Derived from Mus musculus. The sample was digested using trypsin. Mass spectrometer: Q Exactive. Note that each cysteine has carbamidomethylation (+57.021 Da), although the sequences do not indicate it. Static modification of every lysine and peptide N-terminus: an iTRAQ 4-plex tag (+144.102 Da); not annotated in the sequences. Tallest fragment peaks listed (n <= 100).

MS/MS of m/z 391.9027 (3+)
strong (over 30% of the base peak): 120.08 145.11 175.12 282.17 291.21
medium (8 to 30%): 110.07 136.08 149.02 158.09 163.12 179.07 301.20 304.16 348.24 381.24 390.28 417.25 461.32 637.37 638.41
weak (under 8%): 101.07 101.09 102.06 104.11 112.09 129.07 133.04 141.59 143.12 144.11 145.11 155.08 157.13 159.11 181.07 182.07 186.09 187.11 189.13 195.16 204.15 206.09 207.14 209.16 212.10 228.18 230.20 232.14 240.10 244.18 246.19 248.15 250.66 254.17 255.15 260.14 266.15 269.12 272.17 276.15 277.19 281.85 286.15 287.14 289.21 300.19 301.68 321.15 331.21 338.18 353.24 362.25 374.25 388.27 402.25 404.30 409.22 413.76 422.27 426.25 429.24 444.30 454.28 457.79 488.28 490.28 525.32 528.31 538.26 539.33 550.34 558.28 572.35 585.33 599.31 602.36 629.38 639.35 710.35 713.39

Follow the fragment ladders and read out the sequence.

A neutral mass of 1172.686 Da follows from the precursor at m/z 391.9027 with charge 3+.

From the C-terminus, the y series, with water plus one proton (19.018) as its origin:
y1 291.21: +272.19 = K(+144.10)
y2 390.28: +99.07 = V
y3 461.32: +71.04 = A
From the last y ion up to MH+: 712.37 = a gap, left open

Start at 1.007 (a proton) and follow the b series from the N-terminus:
b1 282.17: +281.16 = H with the terminal +144.10
b2 381.24: +99.07 = V
b3 528.31: +147.07 = F
b4 585.33: +57.02 = G
b5 713.39: +128.06 = Q
Going from the last b ion to the whole peptide (MH+ minus water): 442.29 = a gap, left open

HVFGQAVK matches; calculated mass 1172.691 Da.

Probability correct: 0.99
Fragment annotation:
101.07,immonium Q
110.07,immonium H
120.08,immonium F
141.59,b1^2
145.11,whole tag
254.17,a1
282.17,b1
291.21,y1
353.24,a2
381.24,b2
390.28,y2
444.30,y3-17
461.32,y3
528.31,b3
572.35,y4-17
585.33,b4
629.38,y5-17
713.39,b5